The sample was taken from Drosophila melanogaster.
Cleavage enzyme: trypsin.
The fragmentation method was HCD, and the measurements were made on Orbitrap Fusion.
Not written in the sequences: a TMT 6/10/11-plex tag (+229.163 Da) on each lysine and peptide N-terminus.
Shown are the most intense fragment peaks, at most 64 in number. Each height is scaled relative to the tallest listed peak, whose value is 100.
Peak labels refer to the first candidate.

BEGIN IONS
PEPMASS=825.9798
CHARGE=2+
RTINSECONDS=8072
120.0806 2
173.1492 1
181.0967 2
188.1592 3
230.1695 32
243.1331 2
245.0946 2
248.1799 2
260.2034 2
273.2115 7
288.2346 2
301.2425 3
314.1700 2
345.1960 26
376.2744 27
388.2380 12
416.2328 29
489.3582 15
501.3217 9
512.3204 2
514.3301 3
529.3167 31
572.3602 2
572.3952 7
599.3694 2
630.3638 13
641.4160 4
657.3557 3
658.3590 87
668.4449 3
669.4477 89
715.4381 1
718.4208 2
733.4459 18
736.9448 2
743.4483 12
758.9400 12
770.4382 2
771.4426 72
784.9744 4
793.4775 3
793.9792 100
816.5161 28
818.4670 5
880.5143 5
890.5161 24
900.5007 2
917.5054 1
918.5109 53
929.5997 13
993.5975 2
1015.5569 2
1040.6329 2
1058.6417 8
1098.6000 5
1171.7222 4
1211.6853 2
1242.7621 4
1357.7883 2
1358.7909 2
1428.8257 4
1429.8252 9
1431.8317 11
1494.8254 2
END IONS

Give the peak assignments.
376.2744: y1 +K; 489.3582: y2 +L; 733.4459: y4 +PM[Oxidation]; 880.5143: y5 +F; 993.5975: y6 +L; 345.1960: b1 +D; 416.2328: b2 +A; 529.3167: b3 +L; 658.3590: b4 +E; 771.4426: b5 +L; 918.5109: b6 +F; 1015.5569: b7 +P; 572.3952: y3-CH4SO; 669.4477: y4-CH4SO; 715.4381: y4-H2O; 816.5161: y5-CH4SO; 929.5997: y6-CH4SO; 1058.6417: y7-CH4SO; 1171.7222: y8-CH4SO; 1242.7621: y9-CH4SO; 900.5007: b6-H2O; 1098.6000: b8-CH4SO; 1211.6853: b9-CH4SO; 388.2380: a2; 501.3217: a3; 630.3638: a4; 743.4483: a5; 890.5161: a6; 793.9792: precursor-CH4SO++; 243.1331: internal LE; 245.0946: internal PM[Oxidation]; 314.1700: internal ALE; 120.0806: imm F; 230.1695: tag ion

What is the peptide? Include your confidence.
DALELFPM[Oxidation]LK 99%

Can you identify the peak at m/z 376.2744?
Peak at m/z 376.2744, assigned y1: the last residue (K), charge 1+.